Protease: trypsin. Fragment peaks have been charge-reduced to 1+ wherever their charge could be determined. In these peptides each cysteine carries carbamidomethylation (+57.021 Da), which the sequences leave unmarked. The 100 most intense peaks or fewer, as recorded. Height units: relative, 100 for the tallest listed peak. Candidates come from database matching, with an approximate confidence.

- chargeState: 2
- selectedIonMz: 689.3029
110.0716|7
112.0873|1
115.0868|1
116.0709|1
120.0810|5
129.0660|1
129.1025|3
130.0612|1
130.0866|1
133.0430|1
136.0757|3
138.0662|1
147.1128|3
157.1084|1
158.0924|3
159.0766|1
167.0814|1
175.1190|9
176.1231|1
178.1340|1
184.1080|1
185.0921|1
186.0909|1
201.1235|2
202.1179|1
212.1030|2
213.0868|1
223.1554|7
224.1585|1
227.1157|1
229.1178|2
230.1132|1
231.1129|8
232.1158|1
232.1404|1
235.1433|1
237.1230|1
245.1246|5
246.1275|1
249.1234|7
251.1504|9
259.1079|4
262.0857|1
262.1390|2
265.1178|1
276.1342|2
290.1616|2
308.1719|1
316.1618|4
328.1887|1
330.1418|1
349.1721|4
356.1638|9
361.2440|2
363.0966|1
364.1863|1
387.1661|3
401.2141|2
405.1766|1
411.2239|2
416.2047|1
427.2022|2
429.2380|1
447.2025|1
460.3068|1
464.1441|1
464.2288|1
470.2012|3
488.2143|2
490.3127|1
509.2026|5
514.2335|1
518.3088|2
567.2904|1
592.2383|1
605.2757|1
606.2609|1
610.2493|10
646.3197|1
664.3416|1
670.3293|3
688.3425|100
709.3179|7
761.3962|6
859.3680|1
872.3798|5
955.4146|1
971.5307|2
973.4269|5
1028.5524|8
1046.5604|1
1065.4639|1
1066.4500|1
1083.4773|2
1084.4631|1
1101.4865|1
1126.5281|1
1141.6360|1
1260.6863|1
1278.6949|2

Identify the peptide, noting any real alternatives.
EFQTYVTCSDK
Probability: 99%

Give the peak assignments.
- F immonium, 120.0810
- y1-H2O, 129.1025
- y1-NH3, 130.0866
- C(cam) immonium, 133.0430
- Y immonium, 136.0757
- y1, 147.1128
- a2, 249.1234
- b2-H2O, 259.1079
- y2, 262.1390
- y3, 349.1721
- int. CSD, 363.0966
- int. TYV, 364.1863
- b3-H2O, 387.1661
- b3, 405.1766
- int. TCSD, 464.1441
- b4-H2O, 488.2143
- y4, 509.2026
- y5-H2O, 592.2383
- y5, 610.2493
- y6, 709.3179
- y7, 872.3798
- y8-H2O, 955.4146
- y8, 973.4269
- y9-H2O, 1083.4773
- y9-NH3, 1084.4631
- y9, 1101.4865

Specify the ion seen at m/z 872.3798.
The ion observed at m/z 872.3798 is y7. It represents the last 7 residues (YVTCSDK), charge 1+.

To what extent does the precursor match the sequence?
Using the theoretical m/z of 689.3032, one obtains an error of -0.4 ppm.

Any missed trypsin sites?
Missed cleavages: none.